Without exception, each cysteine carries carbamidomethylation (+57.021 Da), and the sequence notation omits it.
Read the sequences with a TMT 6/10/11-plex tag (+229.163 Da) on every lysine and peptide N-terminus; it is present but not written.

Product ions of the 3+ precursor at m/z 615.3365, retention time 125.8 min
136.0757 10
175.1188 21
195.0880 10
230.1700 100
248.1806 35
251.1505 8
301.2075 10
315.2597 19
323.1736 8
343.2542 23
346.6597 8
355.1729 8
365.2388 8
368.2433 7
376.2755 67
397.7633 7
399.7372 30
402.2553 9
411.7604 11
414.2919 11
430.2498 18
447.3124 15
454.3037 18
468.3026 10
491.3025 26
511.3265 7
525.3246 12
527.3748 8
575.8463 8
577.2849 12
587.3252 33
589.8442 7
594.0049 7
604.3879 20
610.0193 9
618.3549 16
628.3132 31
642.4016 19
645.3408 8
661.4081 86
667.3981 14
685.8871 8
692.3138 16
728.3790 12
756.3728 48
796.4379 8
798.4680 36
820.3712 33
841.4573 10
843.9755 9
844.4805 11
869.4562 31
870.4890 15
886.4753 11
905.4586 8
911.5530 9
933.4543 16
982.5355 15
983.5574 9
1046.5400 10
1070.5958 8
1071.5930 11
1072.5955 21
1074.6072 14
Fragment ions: tag ion 230.17, b(1)+ 301.21, y(1)+ 376.28, y(5)++ 399.74, a(2)+ 402.26, b(2)+ 430.25, y(2)+ 491.30, b(3)+ 577.28, precursor-CH4SO+++ 594.00, y(3)+ 604.39, b(4)-CH4SO+ 628.31, y(4)+ 661.41, b(4)+ 692.31, b(5)-CH4SO+ 756.37, y(5)+ 798.47, b(5)+ 820.37, b(6)-CH4SO+ 869.46, a(6)+ 905.46, y(6)+ 911.55, b(6)+ 933.45, b(7)-CH4SO+ 982.54, b(7)+ 1046.54
Possible identities: {"AEM(+15.99)DQILHGLDK": 0.99}
Modified residues: oxidation on M3; Precursor error: -2.1 ppm; Bond coverage: 11 of 11; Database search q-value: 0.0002; Order taken from the database: none

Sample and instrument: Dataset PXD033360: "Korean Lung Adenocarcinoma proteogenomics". The sample was obtained from Homo sapiens. Conditions of this sample: material: lung tissue; clinical group: never-smoker lung adenocarcinoma without EGFR or ALK alteration; extract: tryptic peptides, high-pH reversed-phase fraction, global proteome; fraction: 4. The proteins had been digested by trypsin. Instrument: Q Exactive, HCD.